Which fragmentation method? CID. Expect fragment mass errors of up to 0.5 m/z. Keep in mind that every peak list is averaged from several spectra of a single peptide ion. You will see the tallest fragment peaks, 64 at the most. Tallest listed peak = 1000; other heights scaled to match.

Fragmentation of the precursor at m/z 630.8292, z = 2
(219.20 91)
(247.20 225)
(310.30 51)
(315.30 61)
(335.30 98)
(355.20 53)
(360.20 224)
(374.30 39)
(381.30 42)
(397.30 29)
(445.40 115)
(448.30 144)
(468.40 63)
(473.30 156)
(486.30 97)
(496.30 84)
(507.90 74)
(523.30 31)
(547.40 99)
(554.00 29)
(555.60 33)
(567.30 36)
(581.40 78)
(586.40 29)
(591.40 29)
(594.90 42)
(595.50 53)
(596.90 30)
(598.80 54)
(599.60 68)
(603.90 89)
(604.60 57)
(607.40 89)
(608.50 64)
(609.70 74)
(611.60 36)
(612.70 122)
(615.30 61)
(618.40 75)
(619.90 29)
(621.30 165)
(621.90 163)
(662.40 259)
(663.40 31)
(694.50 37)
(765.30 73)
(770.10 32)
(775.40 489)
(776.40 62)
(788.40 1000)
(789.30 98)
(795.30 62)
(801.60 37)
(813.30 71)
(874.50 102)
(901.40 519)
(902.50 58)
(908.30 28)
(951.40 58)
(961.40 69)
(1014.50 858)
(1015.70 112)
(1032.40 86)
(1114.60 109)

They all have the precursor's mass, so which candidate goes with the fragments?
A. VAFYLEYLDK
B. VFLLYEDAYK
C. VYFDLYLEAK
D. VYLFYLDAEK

B, VFLLYEDAYK. The b and y ions that match come to 2 for A, 14 for B, 3 for C and 3 for D.

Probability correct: 99%
Explained peaks:
a2: 219.20
b2: 247.20
y2: 310.30
b3: 360.20
y3: 381.30
a4: 445.40
b4: 473.30
y4: 496.30
y8 2+: 507.90
y9 2+: 581.40
b5-H2O: 618.40
precursor-H2O 2+: 621.90
b6: 765.30
y6: 788.40
y6 iso1: 789.30
y7: 901.40
y7 iso1: 902.50
b8: 951.40
y8: 1014.50
b9: 1114.60